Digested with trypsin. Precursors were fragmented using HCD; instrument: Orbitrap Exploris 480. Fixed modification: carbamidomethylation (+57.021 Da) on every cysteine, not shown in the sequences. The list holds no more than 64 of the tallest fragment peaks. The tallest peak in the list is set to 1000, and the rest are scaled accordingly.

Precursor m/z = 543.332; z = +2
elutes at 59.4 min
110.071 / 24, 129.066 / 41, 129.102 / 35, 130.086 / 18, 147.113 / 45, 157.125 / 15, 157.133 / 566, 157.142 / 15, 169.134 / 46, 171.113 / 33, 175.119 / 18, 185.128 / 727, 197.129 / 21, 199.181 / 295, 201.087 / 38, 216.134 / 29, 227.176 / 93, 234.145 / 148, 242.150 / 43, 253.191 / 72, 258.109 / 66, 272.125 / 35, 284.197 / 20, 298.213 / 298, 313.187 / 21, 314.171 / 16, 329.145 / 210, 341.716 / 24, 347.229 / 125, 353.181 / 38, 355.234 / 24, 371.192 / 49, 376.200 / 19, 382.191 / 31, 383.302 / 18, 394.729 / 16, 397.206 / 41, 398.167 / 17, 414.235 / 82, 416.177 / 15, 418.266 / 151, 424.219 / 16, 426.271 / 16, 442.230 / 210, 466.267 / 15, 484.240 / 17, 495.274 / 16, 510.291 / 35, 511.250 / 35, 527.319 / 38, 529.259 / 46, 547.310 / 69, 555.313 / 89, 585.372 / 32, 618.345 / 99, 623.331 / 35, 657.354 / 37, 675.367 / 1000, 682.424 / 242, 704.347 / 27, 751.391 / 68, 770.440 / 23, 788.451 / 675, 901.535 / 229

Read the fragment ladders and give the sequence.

The precursor ion at m/z 543.332 carries charge 2+, so its neutral mass is 1084.649 Da.

We read the y series from the C-terminus, starting from water plus a proton (19.018):
y1 147.113: +128.095 = K
y2 234.145: +87.032 = S
y3 347.229: +113.084 = L/I
y4 418.266: +71.037 = A
y5 547.310: +129.044 = E
y6 618.345: +71.035 = A
y7 675.367: +57.022 = G
y8 788.451: +113.084 = L/I
y9 901.535: +113.084 = L/I
Last y ion to whole peptide (MH+): 184.12 = a gap (could be A + L/I, in either order)

b ladder (N-terminus first), start = proton (1.007):
b2 185.128: +184.121 = a gap (could be A + L/I, in either order)
b3 298.213: +113.085 = L/I

These steps get as far as [184.121]LLGAEALSK, leaving the gaps open. Each L may be isoleucine.

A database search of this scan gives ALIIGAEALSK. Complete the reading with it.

184.121 = AL (calculated 184.121)
The peptide's calculated mass is 1084.649 Da.

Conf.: firm
What each peak is:
129.066	int GA
129.102	y1-H2O
130.086	y1-NH3
147.113	y1
157.133	a2
171.113	int IG
185.128	b2
199.181	int LI-CO
201.087	int AE
216.134	y2-H2O
227.176	int LI
234.145	y2
242.150	int IGA
258.109	int GAE
272.125	int AEA
284.197	int IIG
298.213	b3
314.171	int EAL
329.145	int GAEA
347.229	y3
355.234	int IIGA
371.192	int IGAE
394.729	y8++
418.266	y4
547.310	y5
618.345	y6
657.354	y7-H2O
675.367	y7
770.440	y8-H2O
788.451	y8
901.535	y9
Probable co-eluting peptide: LMHIGAQPVPPSLIR [z=3] - y1 175.119, b3 382.191, b4 495.274, y5 585.372, b6 623.331, y6 682.424, b7 751.391